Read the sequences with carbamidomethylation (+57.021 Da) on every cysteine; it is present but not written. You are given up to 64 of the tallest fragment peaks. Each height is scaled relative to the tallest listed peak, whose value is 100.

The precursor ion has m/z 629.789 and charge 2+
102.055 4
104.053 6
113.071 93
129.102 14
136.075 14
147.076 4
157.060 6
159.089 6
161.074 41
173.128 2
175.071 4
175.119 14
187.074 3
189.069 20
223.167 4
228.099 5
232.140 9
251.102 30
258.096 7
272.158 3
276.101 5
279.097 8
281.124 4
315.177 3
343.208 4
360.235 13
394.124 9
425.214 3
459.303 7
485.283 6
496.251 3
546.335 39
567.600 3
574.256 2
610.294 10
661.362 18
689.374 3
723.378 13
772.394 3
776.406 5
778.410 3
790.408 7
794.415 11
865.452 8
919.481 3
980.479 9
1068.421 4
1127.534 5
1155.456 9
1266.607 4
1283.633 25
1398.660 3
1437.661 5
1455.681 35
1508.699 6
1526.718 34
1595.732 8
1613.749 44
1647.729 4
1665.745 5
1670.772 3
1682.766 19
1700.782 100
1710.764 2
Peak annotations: 175.119 (y1 +R); 425.214 (y3 +YS); 496.251 (y4 +A); 610.294 (y5 +N); 723.378 (y6 +L); 794.415 (y7 +A); 865.452 (y8 +A); 980.479 (y9 +D); 279.097 (b2 +DY); 394.124 (b3 +D); 776.406 (y7-H2O); 251.102 (a2); 136.075 (imm(Y))
Candidate peptides: {"DYDAALNAYSR": 0.99}
Modifications: none | Monoisotopic mass: 1257.5626 Da | Observed mass: 1257.563 Da | Residues the ladder does not order: D1-Y2, Y9-S10

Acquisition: The study examines the role of acylamino acid-releasing enzymes (AARE), proteases acting on oxidized proteins, in plant ageing in the moss Physcomitrella and in Arabidopsis. Proteomics here covers immunoprecipitations of Citrine-tagged PpAARE isoforms from Physcomitrella protonema to identify the tagged protein and its interaction partners, including other AARE isoforms. The sample: organism: Physcomitrella patens. The digestion used trypsin. These spectra were measured on Q Exactive.